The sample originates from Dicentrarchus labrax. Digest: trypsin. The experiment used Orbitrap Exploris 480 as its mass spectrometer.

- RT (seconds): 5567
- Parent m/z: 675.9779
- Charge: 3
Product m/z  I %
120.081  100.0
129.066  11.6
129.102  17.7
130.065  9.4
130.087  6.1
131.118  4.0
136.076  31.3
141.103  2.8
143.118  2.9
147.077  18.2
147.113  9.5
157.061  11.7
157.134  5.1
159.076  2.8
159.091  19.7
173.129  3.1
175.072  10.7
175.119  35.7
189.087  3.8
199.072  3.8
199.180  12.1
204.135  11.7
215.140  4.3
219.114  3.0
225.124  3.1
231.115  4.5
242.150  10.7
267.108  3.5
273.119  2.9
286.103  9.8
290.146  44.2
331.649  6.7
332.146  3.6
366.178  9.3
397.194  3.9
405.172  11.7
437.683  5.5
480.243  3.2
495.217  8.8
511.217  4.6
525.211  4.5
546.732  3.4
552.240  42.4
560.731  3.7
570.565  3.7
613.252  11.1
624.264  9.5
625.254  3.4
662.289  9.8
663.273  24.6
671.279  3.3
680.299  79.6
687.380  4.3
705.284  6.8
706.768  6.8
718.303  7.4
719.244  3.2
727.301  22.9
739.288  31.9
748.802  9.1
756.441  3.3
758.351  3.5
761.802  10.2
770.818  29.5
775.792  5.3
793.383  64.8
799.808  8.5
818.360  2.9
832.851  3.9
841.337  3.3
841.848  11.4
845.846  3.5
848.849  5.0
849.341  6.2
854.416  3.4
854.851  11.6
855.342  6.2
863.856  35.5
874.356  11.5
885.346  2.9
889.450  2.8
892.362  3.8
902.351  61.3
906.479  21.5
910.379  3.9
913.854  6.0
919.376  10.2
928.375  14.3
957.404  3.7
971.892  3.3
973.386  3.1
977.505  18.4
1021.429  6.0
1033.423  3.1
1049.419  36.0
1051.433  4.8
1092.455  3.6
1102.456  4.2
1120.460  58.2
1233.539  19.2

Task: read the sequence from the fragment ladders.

Precursor m/z 675.9779, charge 3+, neutral mass 2024.912 Da.

From a start of water plus a proton (19.018), the y ions read from the C-terminal end:
y1 175.119: +156.101 = R
y2 290.146: +115.027 = D
y3 405.172: +115.026 = D
y4 552.240: +147.068 = F
y5 680.299: +128.059 = Q
y6 793.383: +113.084 = L/I
y8 977.505: +184.122 = possibly A + L/I (order not shown)
Delta (MH+ - last y): 1048.41 = residues not identified by this step

With a proton (1.007) as the starting point, the b ladder from the N-terminus reads:
b? 366.178: +365.171 = residues not identified by this step
b? 495.217: +129.039 = E
b? 624.264: +129.047 = E
b? 739.288: +115.024 = D
b? 902.351: +163.063 = Y
b? 1049.419: +147.068 = F
b? 1120.460: +71.041 = A
b? 1233.539: +113.079 = L/I

From these steps alone: <365.171>EEDYFALLQFDDR. Each L may be isoleucine.

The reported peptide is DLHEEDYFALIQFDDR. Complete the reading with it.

365.171 = DLH (calculated 365.170)
Total: 2024.912 Da calculated, 2024.912 Da from the precursor.

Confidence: 99%
Annotated peaks:
175.119: y1
290.146: y2
405.172: y3
552.240: y4
680.299: y5
793.383: y6
397.194: y6++
977.505: y8
366.178: b3
495.217: b4
624.264: b5
739.288: b6
902.351: b7
1049.419: b8
525.211: b8++
1120.460: b9
560.731: b9++
1233.539: b10
273.119: y2-NH3
662.289: y5-H2O
663.273: y5-NH3
331.649: y5-H2O++
1102.456: b9-H2O
874.356: a7
1021.429: a8
1092.455: a9
219.114: int FA
242.150: int IQ
267.108: int HE
120.081: imm F
136.076: imm Y